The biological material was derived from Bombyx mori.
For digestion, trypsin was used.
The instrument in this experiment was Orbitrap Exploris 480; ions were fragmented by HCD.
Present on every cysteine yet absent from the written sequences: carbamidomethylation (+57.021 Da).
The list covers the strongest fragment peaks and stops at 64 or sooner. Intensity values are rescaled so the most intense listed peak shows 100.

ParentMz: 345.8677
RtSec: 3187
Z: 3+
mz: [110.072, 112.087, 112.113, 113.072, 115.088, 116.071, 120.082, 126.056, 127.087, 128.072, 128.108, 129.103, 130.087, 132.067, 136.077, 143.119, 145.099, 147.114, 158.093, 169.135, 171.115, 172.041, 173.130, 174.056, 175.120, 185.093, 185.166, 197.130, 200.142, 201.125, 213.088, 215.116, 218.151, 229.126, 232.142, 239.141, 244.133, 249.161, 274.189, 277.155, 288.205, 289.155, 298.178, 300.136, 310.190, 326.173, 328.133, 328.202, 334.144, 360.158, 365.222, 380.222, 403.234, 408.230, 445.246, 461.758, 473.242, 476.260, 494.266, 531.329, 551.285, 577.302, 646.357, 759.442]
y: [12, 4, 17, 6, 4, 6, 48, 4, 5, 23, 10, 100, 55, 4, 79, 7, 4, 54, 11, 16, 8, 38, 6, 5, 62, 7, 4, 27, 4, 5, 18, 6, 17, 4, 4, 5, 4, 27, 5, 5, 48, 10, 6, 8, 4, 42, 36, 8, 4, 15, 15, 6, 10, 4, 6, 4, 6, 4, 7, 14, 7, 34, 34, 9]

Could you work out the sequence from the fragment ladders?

The precursor at m/z 345.8677, charge 3+, has a neutral mass of 1034.581 Da.

Reading from the C-terminal end, the y series starts at water plus a proton (19.018):
y1 175.120: +156.102 = R
y2 288.205: +113.085 = L/I
y3 403.234: +115.029 = D
y4 531.329: +128.095 = K
y5 646.357: +115.028 = D
y6 759.442: +113.085 = L/I
Last y -> MH+ (whole peptide): 276.15 = a gap (could be L/I + Y, in either order)

That gives [276.15]LDKDLR; these steps do not settle the rest. L stands for leucine or isoleucine, which have the same mass.

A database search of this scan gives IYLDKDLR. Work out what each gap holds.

276.15 Da is IY, whose residues add up to 276.147.
Peptide mass: 1034.576 Da (calculated).

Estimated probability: 0.99
Labelled peaks:
112.09 R-NH3 immonium
136.08 Y immonium
158.09 y1-NH3
175.12 y1
249.16 a2
277.16 b2
288.21 y2
380.22 y6++
403.23 y3
461.76 y7++
531.33 y4
646.36 y5
759.44 y6